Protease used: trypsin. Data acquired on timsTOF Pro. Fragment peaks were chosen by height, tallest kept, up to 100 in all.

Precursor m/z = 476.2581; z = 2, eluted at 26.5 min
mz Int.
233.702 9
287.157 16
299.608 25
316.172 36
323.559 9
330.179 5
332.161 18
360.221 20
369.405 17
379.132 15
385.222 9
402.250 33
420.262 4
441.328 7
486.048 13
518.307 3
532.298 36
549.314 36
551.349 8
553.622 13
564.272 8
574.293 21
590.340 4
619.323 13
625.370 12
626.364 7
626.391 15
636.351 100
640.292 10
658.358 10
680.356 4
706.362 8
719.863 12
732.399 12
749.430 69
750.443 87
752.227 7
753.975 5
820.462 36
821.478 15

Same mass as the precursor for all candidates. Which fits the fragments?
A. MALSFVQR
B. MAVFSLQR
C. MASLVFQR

A, i.e. MALSFVQR.

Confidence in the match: very high, 99%
Matched peaks: y3 at 402.250; y4 at 549.314; y5 at 636.351; y6 at 749.430; y7 at 820.462; b3 at 316.172; y3-NH3 at 385.222; y4-NH3 at 532.298; y5-NH3 at 619.323; y6-NH3 at 732.399